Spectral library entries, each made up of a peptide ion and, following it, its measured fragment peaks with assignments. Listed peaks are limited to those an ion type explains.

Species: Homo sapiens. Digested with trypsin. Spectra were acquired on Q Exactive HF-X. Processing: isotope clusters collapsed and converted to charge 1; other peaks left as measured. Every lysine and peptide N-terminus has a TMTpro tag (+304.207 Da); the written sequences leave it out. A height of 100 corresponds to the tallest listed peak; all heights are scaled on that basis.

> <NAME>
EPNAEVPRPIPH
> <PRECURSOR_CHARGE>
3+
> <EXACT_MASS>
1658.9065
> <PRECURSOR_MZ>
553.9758
│ M/Z │ Abund │ annotation │
│ 434.258 │ 100 │ b1 │
│ 716.425 │ 65 │ y6 │
│ 156.077 │ 62 │ y1 │
│ 645.354 │ 59 │ b3 │
│ 253.130 │ 55 │ y2 │
│ 110.072 │ 53 │ H immonium │
│ 235.119 │ 50 │ y2-18 │
│ 1407.792 │ 33 │ b10 │
│ 845.434 │ 29 │ b5 │
│ 212.103 │ 25 │ internal PN │
│ 815.489 │ 25 │ y7 │
│ 1226.666 │ 23 │ y11 │
│ 254.161 │ 21 │ internal PR │
│ 1197.656 │ 17 │ b8 │
│ 464.298 │ 15 │ internal PRPI │
│ 1015.568 │ 14 │ y9 │
│ 1294.710 │ 13 │ b9 │
│ 688.397 │ 11 │ a4 │
│ 406.262 │ 11 │ a1 │
│ 305.214 │ 10 │ intact tag │
│ 531.311 │ 10 │ b2 │
│ 944.535 │ 10 │ y8 │
│ 716.390 │ 10 │ b4 │
│ 1129.613 │ 8 │ y10 │
│ 283.140 │ 7 │ internal PNA │
│ 828.409 │ 7 │ b5-17 │
│ 412.183 │ 6 │ internal PNAE │
│ 201.087 │ 5 │ internal AE │
│ 817.439 │ 5 │ a5 │
│ 1180.630 │ 5 │ b8-17 │
│ 463.266 │ 5 │ y4 │
│ 112.087 │ 5 │ R-17 immonium │
Chance of being right: 0.99

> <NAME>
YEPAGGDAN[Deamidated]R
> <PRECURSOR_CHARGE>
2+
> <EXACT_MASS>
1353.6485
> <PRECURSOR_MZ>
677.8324
│ M/Z │ Abund │ annotation │
│ 175.119 │ 100 │ y1 │
│ 361.183 │ 74 │ y3 │
│ 758.343 │ 73 │ y8 │
│ 597.322 │ 44 │ b2 │
│ 468.279 │ 16 │ b1 │
│ 994.482 │ 11 │ b7 │
│ 440.284 │ 10 │ a1 │
│ 158.093 │ 10 │ y1-17 │
│ 887.387 │ 9 │ y9 │
│ 1180.545 │ 9 │ b9 │
│ 569.326 │ 8 │ a2 │
│ 273.120 │ 8 │ y2-17 │
│ 741.316 │ 7 │ y8-17 │
│ 344.157 │ 7 │ y3-17 │
│ 136.076 │ 7 │ Y immonium │
│ 305.214 │ 7 │ intact tag │
│ 398.166 │ 7 │ internal PAGGD │
│ 573.229 │ 6 │ y6-17 │
│ 765.412 │ 5 │ b4 │
│ 476.211 │ 5 │ y4 │
Chance of being right: 0.99

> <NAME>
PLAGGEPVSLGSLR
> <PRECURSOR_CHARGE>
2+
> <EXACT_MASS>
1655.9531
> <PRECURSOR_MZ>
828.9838
│ M/Z │ Abund │ annotation │
│ 1656.959 │ 100 │ precursor │
│ 175.119 │ 30 │ y1 │
│ 1071.579 │ 26 │ y11 │
│ 1142.616 │ 22 │ y12 │
│ 515.352 │ 15 │ b2 │
│ 305.214 │ 14 │ intact tag │
│ 586.389 │ 11 │ b3 │
│ 487.357 │ 10 │ a2 │
│ 1255.701 │ 9 │ y13 │
│ 1014.557 │ 6 │ y10 │
│ 632.373 │ 5 │ y6 │
│ 643.411 │ 4 │ b4 │
│ 700.432 │ 4 │ b5 │
│ 811.466 │ 4 │ b6-18 │
│ 432.257 │ 4 │ y4 │
│ 158.093 │ 3 │ y1-17 │
│ 284.161 │ 3 │ internal PVS │
│ 545.341 │ 3 │ y5 │
│ 266.150 │ 3 │ internal PVS-18 │
│ 1025.597 │ 3 │ b8 │
│ 558.393 │ 3 │ a3 │
│ 288.203 │ 3 │ y2 │
│ 957.537 │ 3 │ y9 │
│ 819.979 │ 3 │ precursor-18(2+) │
│ 271.176 │ 2 │ y2-17 │
│ 1112.627 │ 2 │ b9 │
│ 615.347 │ 2 │ y6-17 │
│ 415.228 │ 2 │ y4-17 │
│ 1094.624 │ 2 │ b9-18 │
│ 112.087 │ 2 │ R-17 immonium │
│ 810.484 │ 1 │ y8-18 │
Chance of being right: 0.99

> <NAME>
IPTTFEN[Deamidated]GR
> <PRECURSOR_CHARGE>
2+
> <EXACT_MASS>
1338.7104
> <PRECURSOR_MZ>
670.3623
│ M/Z │ Abund │ annotation │
│ 232.140 │ 100 │ y2 │
│ 418.299 │ 28 │ b1 │
│ 390.304 │ 20 │ a1 │
│ 305.214 │ 19 │ intact tag │
│ 347.167 │ 19 │ y3 │
│ 922.427 │ 13 │ y8 │
│ 175.119 │ 13 │ y1 │
│ 158.092 │ 9 │ y1-17 │
│ 215.114 │ 7 │ y2-17 │
│ 120.081 │ 6 │ F immonium │
│ 282.145 │ 6 │ internal PTT-18 │
│ 330.141 │ 6 │ y3-17 │
│ 329.156 │ 5 │ y3-18 │
│ 112.087 │ 4 │ R-17 immonium │
│ 1339.715 │ 4 │ precursor │
│ 691.293 │ 3 │ internal PTTFEN[Deamidated] │
│ 576.267 │ 3 │ internal PTTFE │
│ 300.155 │ 3 │ internal PTT │
│ 181.097 │ 2 │ internal PT-18 │
│ 249.124 │ 2 │ internal TF │
│ 717.448 │ 2 │ b4 │
│ 199.108 │ 2 │ internal PT │
│ 221.128 │ 2 │ internal TF-28 │
│ 476.210 │ 2 │ y4 │
│ 905.402 │ 2 │ y8-17 │
│ 447.224 │ 2 │ internal PTTF │
│ 459.183 │ 2 │ y4-17 │
│ 616.401 │ 2 │ b3 │
│ 904.418 │ 2 │ y8-18 │
Chance of being right: 0.99